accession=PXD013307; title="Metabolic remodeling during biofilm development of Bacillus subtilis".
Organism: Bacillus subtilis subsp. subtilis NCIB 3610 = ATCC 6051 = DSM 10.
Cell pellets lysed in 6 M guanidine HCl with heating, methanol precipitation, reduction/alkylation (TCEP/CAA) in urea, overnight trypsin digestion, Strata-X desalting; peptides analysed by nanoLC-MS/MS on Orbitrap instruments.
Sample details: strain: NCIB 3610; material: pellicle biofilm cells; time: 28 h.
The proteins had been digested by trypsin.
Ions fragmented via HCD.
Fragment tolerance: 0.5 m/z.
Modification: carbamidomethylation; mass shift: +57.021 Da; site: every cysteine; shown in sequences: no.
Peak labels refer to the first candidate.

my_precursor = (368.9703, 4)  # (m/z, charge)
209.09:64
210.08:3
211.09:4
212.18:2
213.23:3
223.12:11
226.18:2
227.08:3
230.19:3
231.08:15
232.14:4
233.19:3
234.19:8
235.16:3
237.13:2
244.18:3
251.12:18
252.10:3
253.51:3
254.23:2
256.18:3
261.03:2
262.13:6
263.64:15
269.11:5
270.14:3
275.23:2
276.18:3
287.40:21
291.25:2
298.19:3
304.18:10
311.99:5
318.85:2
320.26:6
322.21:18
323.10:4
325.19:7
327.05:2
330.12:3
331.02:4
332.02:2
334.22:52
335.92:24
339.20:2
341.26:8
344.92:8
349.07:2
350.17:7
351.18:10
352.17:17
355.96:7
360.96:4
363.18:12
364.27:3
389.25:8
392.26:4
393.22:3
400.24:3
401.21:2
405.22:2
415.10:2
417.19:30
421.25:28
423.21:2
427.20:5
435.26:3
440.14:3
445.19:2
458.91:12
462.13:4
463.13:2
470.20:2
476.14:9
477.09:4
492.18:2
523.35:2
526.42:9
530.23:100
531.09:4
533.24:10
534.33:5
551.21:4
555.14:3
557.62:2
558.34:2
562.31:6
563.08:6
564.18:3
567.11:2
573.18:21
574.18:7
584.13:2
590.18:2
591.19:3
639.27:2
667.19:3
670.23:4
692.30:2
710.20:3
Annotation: y2 +DK = 262.13, y3 +T = 363.18, y4 +L = 476.14, y5 +P = 573.18, y5²⁺ = 287.40, b3 +VIH = 350.17, b4 +A = 421.25, a3 = 322.21, y3 M+1 = 364.27, y5 M+1 = 574.18
Leading candidate: VIHALTKHPLTDK
Match confidence: 99%
Modifications: none; Chemical formula: C67H113N19O18; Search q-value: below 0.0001